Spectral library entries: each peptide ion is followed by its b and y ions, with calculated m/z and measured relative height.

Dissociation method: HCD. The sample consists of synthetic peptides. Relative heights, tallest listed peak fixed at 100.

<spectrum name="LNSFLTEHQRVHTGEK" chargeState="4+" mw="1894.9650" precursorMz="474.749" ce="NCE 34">
<mz>147.113 228.134 315.166 333.177 413.730 434.225 441.225 462.235 477.759 478.920 527.943 546.289 571.283 610.810 661.334 717.876 782.405 791.410 826.453 834.926 1091.570</mz>
<relInt>68 18 6 16 6 26 7 6 7 7 6 36 20 42 100 93 8 21 7 8 6</relInt>
<assignment>"y1" "b2" "b3" "y3" "y7²⁺" "y4" "y11³⁺" "b4" "y8²⁺" "y12³⁺" "y13³⁺" "y9²⁺" "y5" "y10²⁺" "y11²⁺" "y12²⁺" "b13²⁺" "y13²⁺" "y7" "y14²⁺" "y9"</assignment>
</spectrum>

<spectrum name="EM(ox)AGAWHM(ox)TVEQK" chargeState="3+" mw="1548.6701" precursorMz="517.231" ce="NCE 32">
<mz>147.113 275.171 277.085 404.214 444.716 503.282 537.755 573.274 601.785 604.330 637.303 751.365 888.424</mz>
<relInt>20 22 9 11 32 9 25 15 49 16 100 23 20</relInt>
<assignment>"y1" "y2" "b2" "y3" "y7²⁺" "y4" "y8²⁺" "y9²⁺" "y10²⁺" "y5" "y11²⁺" "y6" "y7"</assignment>
</spectrum>

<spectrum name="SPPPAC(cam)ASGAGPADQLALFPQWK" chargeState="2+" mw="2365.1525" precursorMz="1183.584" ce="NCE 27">
<mz>147.113 185.092 282.145 333.192 379.198 450.235 461.251 558.303 610.265 681.302 705.372 768.334 818.456 825.356 889.493 896.393 953.415 1002.577 1043.015 1091.541 1121.504 1130.636 1140.068 1236.531 1245.663 1364.590 1413.753 1470.774 1477.674 1541.811 1548.711 1598.833 1661.795 1685.865 1756.902 1808.864 1916.932 1987.969</mz>
<relInt>1 20 8 12 1 5 2 87 5 9 25 6 10 3 8 13 5 2 1 100 2 9 14 6 2 4 7 14 6 2 3 6 7 6 2 13 3 1</relInt>
<assignment>"y1" "b2" "b3" "y2" "b4" "b5" "y3" "y4" "b6" "b7" "y5" "b8" "y6" "b9" "y7" "b10" "b11" "y8" "y20²⁺" "y21²⁺" "b13" "y9" "y22²⁺" "b14" "y10" "b15" "y12" "y13" "b16" "y14" "b17" "y15" "b18" "y16" "y17" "b19" "y18" "y19"</assignment>
</spectrum>

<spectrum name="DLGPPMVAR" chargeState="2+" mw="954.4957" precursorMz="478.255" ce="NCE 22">
<mz>175.119 229.118 246.156 286.140 287.163 335.689 345.224 364.200 383.193 420.742 476.265 573.318 611.286 670.370 710.354 727.392</mz>
<relInt>2 38 3 13 3 85 2 50 3 2 3 39 1 26 1 100</relInt>
<assignment>"y1" "b2" "y2" "b3" "y5²⁺" "y6²⁺" "y3" "y7²⁺" "b4" "y8²⁺" "y4" "y5" "b6" "y6" "b7" "y7"</assignment>
</spectrum>

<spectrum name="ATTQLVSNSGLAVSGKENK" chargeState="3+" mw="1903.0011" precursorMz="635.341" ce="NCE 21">
<mz>147.113 173.092 261.156 402.198 416.730 501.783 515.282 575.315 602.320 614.351 645.836 662.347 695.370 701.383 751.912 761.415 815.942 832.452 866.465</mz>
<relInt>2 13 2 10 1 1 19 2 16 9 66 4 100 2 67 3 28 1 31</relInt>
<assignment>"y1" "b2" "y2" "b4" "y8²⁺" "y10²⁺" "b5" "y5" "y12²⁺" "b6" "y13²⁺" "y6" "y14²⁺" "b7" "y15²⁺" "y7" "y16²⁺" "y8" "y17²⁺"</assignment>
</spectrum>

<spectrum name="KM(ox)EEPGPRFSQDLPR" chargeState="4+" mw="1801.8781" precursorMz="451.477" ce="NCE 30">
<mz>136.589 175.119 193.132 267.615 272.172 276.138 316.141 344.652 385.256 405.180 423.895 471.229 500.283 509.775 534.223 544.763 558.301 586.812 588.279 635.339 652.309 688.297 709.822</mz>
<relInt>3 26 1 2 100 5 3 3 32 8 6 4 37 1 34 5 29 13 17 11 9 3 43</relInt>
<assignment>"y2²⁺" "y1" "y3²⁺" "b4²⁺" "y2" "b2" "b5²⁺" "b6²⁺" "y3" "b3" "y11³⁺" "b8²⁺" "y4" "y8²⁺" "b4" "b9²⁺" "y9²⁺" "y10²⁺" "b10²⁺" "y11²⁺" "b11²⁺" "b6" "b12²⁺"</assignment>
</spectrum>

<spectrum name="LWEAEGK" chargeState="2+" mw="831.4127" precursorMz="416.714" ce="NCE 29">
<mz>147.113 204.134 300.171 333.177 360.172 404.214 429.213 533.257 719.336</mz>
<relInt>25 32 27 12 7 23 5 100 65</relInt>
<assignment>"y1" "y2" "b2" "y3" "y6²⁺" "y4" "b3" "y5" "y6"</assignment>
</spectrum>

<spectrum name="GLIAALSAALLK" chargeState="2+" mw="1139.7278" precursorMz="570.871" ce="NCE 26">
<mz>147.113 171.113 260.197 284.197 355.234 358.239 373.281 393.758 426.271 429.276 444.318 485.818 515.355 539.355 542.360 602.387 626.387 715.471 768.461 786.508 857.545 881.545 970.630</mz>
<relInt>16 34 14 100 41 1 8 2 37 2 9 32 14 8 1 39 3 37 2 54 67 1 1</relInt>
<assignment>"y1" "b2" "y2" "b3" "b4" "y7²⁺" "y3" "y8²⁺" "b5" "y9²⁺" "y4" "y10²⁺" "y5" "b6" "y11²⁺" "y6" "b7" "y7" "b9" "y8" "y9" "b10" "y10"</assignment>
</spectrum>